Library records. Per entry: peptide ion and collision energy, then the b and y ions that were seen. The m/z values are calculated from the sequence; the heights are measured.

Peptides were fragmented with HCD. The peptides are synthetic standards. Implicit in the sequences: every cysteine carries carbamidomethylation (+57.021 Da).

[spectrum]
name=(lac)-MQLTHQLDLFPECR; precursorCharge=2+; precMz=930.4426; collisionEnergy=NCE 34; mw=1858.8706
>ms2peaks
pico 175.119 intens. 49 (y1)
pico 204.069 intens. 29 (b1)
pico 332.127 intens. 100 (b2)
pico 445.212 intens. 30 (b3)
pico 546.259 intens. 22 (b4)
pico 683.318 intens. 13 (b5)
pico 763.371 intens. 7 (b12++)
pico 811.377 intens. 29 (b6)
pico 821.397 intens. 9 (y6)
pico 924.461 intens. 12 (b7)
pico 1039.488 intens. 27 (b8)
pico 1152.572 intens. 10 (b9)
pico 1299.640 intens. 10 (b10)
pico 1528.758 intens. 9 (y12)

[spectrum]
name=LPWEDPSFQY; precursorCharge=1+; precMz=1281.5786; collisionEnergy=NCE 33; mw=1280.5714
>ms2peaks
pico 211.144 intens. 16 (b2)
pico 310.140 intens. 13 (y2)
pico 397.223 intens. 13 (b3)
pico 457.208 intens. 7 (y3)
pico 526.266 intens. 16 (b4)
pico 544.240 intens. 2 (y4)
pico 641.293 intens. 100 (y5)
pico 738.346 intens. 2 (b6)
pico 756.320 intens. 6 (y6)
pico 825.378 intens. 6 (b7)
pico 972.446 intens. 4 (b8)
pico 1100.505 intens. 4 (b9)
pico 1168.495 intens. 7 (y9)

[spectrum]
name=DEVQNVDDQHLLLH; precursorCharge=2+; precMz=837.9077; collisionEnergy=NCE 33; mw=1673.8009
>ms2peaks
pico 156.077 intens. 73 (y1)
pico 245.077 intens. 100 (b2)
pico 269.161 intens. 23 (y2)
pico 344.145 intens. 23 (b3)
pico 382.245 intens. 11 (y3)
pico 472.204 intens. 6 (b4)
pico 495.329 intens. 10 (y4)
pico 495.754 intens. 2 (y8++)
pico 586.247 intens. 7 (b5)
pico 602.309 intens. 3 (y10++)
pico 632.388 intens. 9 (y5)
pico 666.339 intens. 3 (y11++)
pico 685.315 intens. 5 (b6)
pico 715.873 intens. 4 (y12++)
pico 760.446 intens. 7 (y6)
pico 875.473 intens. 6 (y7)
pico 915.369 intens. 1 (b8)
pico 990.500 intens. 20 (y8)
pico 1089.569 intens. 8 (y9)
pico 1180.487 intens. 3 (b10)
pico 1203.612 intens. 12 (y10)
pico 1293.571 intens. 3 (b11)
pico 1331.670 intens. 2 (y11)
pico 1406.655 intens. 2 (b12)

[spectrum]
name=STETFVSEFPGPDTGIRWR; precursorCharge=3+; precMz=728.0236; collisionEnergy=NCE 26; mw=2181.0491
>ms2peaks
pico 175.119 intens. 1 (y1)
pico 189.087 intens. 8 (b2)
pico 318.130 intens. 3 (b3)
pico 394.730 intens. 4 (y6++)
pico 419.177 intens. 8 (b4)
pico 529.281 intens. 2 (y9++)
pico 566.246 intens. 5 (b5)
pico 577.807 intens. 32 (y10++)
pico 651.341 intens. 29 (y11++)
pico 665.314 intens. 4 (b6)
pico 715.862 intens. 18 (y12++)
pico 759.378 intens. 100 (y13++)
pico 788.453 intens. 7 (y6)
pico 808.913 intens. 81 (y14++)
pico 882.447 intens. 42 (y15++)
pico 932.971 intens. 32 (y16++)
pico 997.492 intens. 19 (y17++)